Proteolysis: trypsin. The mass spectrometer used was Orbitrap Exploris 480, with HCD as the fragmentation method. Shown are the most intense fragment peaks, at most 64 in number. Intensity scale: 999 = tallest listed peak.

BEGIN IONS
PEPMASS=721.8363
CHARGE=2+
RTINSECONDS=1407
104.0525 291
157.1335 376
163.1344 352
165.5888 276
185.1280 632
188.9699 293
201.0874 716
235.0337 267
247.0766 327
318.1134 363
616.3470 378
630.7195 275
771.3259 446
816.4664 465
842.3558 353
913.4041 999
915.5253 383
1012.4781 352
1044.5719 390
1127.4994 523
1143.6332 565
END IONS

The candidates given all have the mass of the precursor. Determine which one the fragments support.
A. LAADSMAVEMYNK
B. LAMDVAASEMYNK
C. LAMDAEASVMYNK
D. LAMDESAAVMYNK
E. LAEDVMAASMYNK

Option: B; peptide: LAMDVAASEMYNK. The b and y ions that match come to 1 for A, 6 for B, 3 for C, 3 for D and 1 for E.

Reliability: confident, 99%
Marked peaks: 104.0525 [imm(M)], 157.1335 [a2+], 185.1280 [b2+], 771.3259 [y6+], 842.3558 [y7+], 913.4041 [y8+], 1012.4781 [y9+], 1127.4994 [y10+]